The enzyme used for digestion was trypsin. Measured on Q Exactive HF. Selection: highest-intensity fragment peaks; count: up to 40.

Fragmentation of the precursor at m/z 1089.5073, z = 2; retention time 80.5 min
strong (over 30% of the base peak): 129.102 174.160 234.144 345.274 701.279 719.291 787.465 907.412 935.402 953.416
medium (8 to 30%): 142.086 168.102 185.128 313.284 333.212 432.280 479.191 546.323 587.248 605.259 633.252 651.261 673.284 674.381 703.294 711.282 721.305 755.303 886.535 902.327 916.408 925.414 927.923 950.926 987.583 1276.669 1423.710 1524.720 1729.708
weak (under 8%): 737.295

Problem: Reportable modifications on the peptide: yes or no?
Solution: Yes, namely cyclisation to pyroglutamate on the N-terminus and oxidation on M7.

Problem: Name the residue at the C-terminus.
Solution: Lysine, written K.

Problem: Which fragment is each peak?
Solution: 787.465 -> y7 | 234.144 -> y2 | 129.102 -> y1-18 | 333.212 -> y3 | 674.381 -> y6 | 546.323 -> y5 | 432.280 -> y4 | 886.535 -> y8 | 1729.708 -> b15-17 | 1276.669 -> y12 | 755.303 -> b6 | 987.583 -> y9 | 1423.710 -> y13 | 902.327 -> b7 | 737.295 -> b6-18

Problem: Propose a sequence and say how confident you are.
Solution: (-17.03)-QIWDNDM(+15.99)SDSTVLQNVVSK
Est. probability: 0.99

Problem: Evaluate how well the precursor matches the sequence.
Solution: Calculated m/z: 1089.5046; error: +2.5 ppm.

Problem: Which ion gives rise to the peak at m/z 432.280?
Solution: That's y4 at m/z 432.280, in other words the last 4 residues (VVSK), charge 1+.